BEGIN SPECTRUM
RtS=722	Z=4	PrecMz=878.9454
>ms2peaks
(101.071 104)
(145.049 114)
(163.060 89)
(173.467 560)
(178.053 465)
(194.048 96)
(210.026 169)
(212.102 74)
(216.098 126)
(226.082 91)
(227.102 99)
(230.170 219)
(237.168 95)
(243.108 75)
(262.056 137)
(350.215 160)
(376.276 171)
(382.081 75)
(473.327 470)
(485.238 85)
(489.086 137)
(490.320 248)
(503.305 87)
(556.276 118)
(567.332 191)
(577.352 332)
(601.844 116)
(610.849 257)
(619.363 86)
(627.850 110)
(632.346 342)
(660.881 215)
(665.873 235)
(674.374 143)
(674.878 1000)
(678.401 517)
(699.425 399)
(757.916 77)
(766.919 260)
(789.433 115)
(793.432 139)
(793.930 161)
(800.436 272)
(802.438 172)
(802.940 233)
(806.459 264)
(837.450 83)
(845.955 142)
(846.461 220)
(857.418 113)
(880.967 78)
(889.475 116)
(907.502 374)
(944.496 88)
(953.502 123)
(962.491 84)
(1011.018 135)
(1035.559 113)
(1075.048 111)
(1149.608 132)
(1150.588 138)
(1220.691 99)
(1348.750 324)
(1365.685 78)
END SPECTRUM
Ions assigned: 376.276: y1 +K(+229.16) | 490.320: y2 +N | 577.352: y3 +S | 678.401: y4 +T | 806.459: y5 +Q | 907.502: y6 +T | 1035.559: y7 +Q | 1149.608: y8 +N | 567.332: b6 2+ | 1220.691: b7 +S | 610.849: b7 2+ | 1348.750: b8 +Q | 674.878: b8 2+ | 766.919: b10 2+ +PS | 802.438: b11 2+ +A | 845.955: b12 2+ +S | 889.475: b13 2+ +S | 953.502: b14 2+ +Q | 1011.018: b15 2+ +N(+0.98) | 1075.048: b16 2+ +Q | 789.433: y5-NH3 | 601.844: b7-H2O 2+ | 665.873: b8-H2O 2+ | 757.916: b10-H2O 2+ | 793.432: b11-H2O 2+ | 793.930: b11-NH3 2+ | 837.450: b12-NH3 2+ | 880.967: b13-NH3 2+ | 944.496: b14-H2O 2+ | 216.098: int(SQ) | 243.108: int(QN) | 101.071: Imm-Q | 230.170: cleaved tag | 802.940: b11 2+ M+1 | 846.461: b12 2+ M+1
ID: (+229.16)-K(+229.16)SETQTSQPSASSQN(+0.98)QSQNQTQTSNK(+229.16) 80% / (+229.16)-K(+229.16)SETQTSQPSASSQNQSQN(+0.98)QTQTSNK(+229.16) 5%

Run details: Sampled organism(s): Thermochaetoides thermophila. Sample conditions: strain: CGMCC 3.17990; material: mycelium; medium: CCM medium; time: 3 days growth; temperature: 30, 50 and 55 °C mixed in one TMT set; fraction: 1. Digestion of the proteins employed trypsin. Run on Q Exactive Plus, fragmented with HCD.